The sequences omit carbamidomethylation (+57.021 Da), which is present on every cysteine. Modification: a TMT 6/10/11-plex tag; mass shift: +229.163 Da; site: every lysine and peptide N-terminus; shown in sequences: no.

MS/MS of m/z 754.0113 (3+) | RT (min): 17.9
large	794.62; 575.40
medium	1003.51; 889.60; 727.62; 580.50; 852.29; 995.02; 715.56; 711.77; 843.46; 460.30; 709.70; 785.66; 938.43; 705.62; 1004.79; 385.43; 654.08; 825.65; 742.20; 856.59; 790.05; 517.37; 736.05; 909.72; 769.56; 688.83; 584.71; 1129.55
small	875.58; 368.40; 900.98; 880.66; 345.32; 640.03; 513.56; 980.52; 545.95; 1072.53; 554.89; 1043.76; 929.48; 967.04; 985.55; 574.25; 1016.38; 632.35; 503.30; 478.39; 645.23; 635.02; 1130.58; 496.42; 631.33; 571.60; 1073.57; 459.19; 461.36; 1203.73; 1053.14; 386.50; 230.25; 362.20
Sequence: DDDGSSARGS(ph)FSGQAQPLR
Match confidence: 0.70
Competing matches: DDDGS(ph)SARGSFSGQAQPLR [0.15]; DDDGSS(ph)ARGSFSGQAQPLR [0.10]
These differ only in where the modification sits.
Protein match: TBC1 domain family member 5 (TBC1D5, Q92609); Location: 721-739; Protein's organism: Homo sapiens; Observed mass: 2259.012 Da
What each peak is, assuming the first:
- y16-H3PO4++, 794.62
- b3+, 575.40
- y9+, 1003.51
- b16-H3PO4++, 889.60
- y13++, 727.62
- b10-H3PO4++, 580.50
- y17-H3PO4++, 852.29
- y16++, 843.46
- b2+, 460.30
- y3+ or y7++, 385.43
- b11-H3PO4++, 654.08
- b15-H3PO4++, 825.65
- y8+, 856.59
- b14-H3PO4++, 790.05
- b8++, 517.37
- y18-H3PO4++, 909.72
- y7+, 769.56
- y3-NH3+, 368.40
- y17++, 900.98
- b1+, 345.32
- y4+, 513.56
- b9++, 545.95
- b18++, 1043.76
- b16-H2O++, 929.48
- b4+, 632.35
- y4-NH3+, 496.42
- b2+ iso1, 461.36

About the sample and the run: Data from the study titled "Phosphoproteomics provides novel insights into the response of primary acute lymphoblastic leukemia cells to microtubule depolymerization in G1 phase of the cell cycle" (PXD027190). Species of origin: Homo sapiens. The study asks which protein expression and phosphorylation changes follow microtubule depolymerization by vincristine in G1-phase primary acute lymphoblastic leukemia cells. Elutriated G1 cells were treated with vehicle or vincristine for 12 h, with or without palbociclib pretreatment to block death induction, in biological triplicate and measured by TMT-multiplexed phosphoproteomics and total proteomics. RIPA lysis, FASP trypsin/LysC digestion, TMT10-plex labelling, TiO2 and Fe-NTA phosphopeptide enrichment, basic pH RP fractionation into 18 super-fractions, nanoLC C18, Orbitrap Fusion Lumos SPS-MS3. Experimental condition: strain: ALL-5 primary acute lymphoblastic leukemia cells; material: cells (G1 phase, elutriated); health: acute lymphoblastic leukemia; medium: Iscove's Modified Dulbecco's Medium with supplements; extract: phosphopeptide enriched (TiO2 and Fe-NTA). Protease: trypsin. Analysis was carried out on Orbitrap Fusion Lumos. Fragments were measured at unit resolution, so match them within 0.5 m/z.